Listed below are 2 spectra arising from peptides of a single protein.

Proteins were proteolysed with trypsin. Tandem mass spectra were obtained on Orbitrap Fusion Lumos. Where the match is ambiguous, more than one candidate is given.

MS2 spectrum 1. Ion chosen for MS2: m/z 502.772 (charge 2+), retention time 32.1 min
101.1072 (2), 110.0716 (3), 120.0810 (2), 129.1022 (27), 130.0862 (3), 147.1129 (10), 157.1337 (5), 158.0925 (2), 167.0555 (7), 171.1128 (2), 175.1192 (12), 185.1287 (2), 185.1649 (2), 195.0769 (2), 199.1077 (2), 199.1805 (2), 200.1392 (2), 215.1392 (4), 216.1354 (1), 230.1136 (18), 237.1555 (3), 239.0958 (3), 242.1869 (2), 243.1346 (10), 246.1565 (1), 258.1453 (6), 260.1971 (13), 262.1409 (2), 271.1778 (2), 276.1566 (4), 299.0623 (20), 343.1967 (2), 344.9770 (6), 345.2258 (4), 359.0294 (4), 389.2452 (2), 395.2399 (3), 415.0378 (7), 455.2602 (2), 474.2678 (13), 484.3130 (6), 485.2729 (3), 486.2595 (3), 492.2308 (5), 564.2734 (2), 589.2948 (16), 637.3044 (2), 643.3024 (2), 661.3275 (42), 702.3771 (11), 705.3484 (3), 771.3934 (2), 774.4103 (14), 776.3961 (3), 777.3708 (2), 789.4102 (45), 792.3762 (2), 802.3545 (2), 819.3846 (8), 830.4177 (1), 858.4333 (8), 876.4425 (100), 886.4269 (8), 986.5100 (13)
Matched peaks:
y1+: 175.1192
y2+: 246.1565
y3+: 345.2258
y4+: 474.2678
y5+: 589.2948
y6+: 702.3771
y7+: 789.4102
y8+: 876.4425
b2+: 216.1354
y1-NH3+: 158.0925
y7-H2O+: 771.3934
y8-H2O+: 858.4333
b2-NH3+: 199.1077
a1+: 101.1072
int(VA): 171.1128
Top candidate: KSSLDEVAR (secure, 99%)

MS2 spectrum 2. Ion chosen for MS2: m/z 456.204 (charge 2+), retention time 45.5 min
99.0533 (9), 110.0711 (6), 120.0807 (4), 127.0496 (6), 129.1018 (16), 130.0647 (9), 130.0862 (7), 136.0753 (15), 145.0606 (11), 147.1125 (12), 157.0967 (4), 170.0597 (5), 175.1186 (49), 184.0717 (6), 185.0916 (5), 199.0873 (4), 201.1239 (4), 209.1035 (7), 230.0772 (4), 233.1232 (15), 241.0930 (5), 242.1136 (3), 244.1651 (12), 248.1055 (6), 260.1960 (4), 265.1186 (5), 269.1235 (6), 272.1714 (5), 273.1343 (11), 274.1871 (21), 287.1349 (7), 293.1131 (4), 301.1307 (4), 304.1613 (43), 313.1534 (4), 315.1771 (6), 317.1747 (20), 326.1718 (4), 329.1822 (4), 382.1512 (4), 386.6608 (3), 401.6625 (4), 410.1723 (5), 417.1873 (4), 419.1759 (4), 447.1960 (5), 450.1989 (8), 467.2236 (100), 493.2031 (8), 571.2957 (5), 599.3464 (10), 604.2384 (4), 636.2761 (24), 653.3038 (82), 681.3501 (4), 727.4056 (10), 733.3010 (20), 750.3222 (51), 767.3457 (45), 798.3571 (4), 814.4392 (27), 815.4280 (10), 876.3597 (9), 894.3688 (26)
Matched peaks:
y1+: 175.1186
y2+: 304.1613
y3+: 467.2236
y4+: 653.3038
y5+: 767.3457
b2+: 145.0606
y2-NH3+: 287.1349
y3-NH3+: 450.1989
y4-NH3+: 636.2761
y5-NH3+: 750.3222
y6-NH3++: 419.1759
b2-H2O+: 127.0496
b3-H2O+: 241.0930
p-H2O++: 447.1960
int(YE-CO): 265.1186
int(NW-CO): 273.1343
int(YE): 293.1131
int(NW): 301.1307
imm. Y: 136.0753
Top candidate: GSNWYER (secure, 99%)

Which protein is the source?
NADH dehydrogenase [ubiquinone] iron-sulfur protein 3, mitochondrial (g.18776, A0A1B6ERE2, Cuerna arida).

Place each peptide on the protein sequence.
KSSLDEVAR (51-59), GSNWYER (166-172).

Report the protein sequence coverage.
Together they cover 16 out of 266 residues (6%).